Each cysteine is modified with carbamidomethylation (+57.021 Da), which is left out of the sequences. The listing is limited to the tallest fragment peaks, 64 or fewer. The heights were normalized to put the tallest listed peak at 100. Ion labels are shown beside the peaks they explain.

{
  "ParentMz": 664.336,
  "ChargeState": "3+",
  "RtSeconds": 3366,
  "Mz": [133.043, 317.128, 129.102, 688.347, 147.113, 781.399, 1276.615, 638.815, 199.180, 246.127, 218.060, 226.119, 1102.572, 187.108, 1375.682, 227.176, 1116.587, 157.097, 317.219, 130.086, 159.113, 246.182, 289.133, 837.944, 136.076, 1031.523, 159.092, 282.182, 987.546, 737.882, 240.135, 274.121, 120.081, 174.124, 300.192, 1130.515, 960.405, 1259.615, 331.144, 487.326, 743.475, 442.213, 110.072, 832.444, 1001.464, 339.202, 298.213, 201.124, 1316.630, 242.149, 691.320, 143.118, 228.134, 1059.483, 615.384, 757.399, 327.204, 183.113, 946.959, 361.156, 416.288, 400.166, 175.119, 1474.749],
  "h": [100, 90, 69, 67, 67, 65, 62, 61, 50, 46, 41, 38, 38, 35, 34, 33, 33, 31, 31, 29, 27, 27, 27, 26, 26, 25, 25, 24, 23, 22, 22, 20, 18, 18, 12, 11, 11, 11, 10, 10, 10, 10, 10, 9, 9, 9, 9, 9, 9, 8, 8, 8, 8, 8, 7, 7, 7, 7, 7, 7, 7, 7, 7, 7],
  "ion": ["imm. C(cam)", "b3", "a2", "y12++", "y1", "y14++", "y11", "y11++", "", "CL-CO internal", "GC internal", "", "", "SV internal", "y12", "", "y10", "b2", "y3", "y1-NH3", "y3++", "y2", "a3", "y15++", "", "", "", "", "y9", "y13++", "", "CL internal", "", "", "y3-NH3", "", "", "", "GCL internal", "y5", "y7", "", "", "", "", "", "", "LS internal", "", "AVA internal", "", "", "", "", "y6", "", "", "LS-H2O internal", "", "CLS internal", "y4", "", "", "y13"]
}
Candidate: VGCLSVVCEDEKQAVAVK
Match confidence: near certain
Calculated mass: 1989.9863 Da; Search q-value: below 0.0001; Protein match: Aspartate aminotransferase (LOC101244094, A0A3Q7HD29); Taxon: Solanum lycopersicum; Precursor neutral mass: 1989.986 Da; Order not shown by the fragments: V1-G2, D10-E11

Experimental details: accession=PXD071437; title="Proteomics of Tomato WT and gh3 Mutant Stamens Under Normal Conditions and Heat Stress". organism=Solanum lycopersicum. Sample conditions: strain: Micro-Tom; material: stamens from 10 mm floral buds. The digesting enzyme was trypsin. Source instrument: Q Exactive.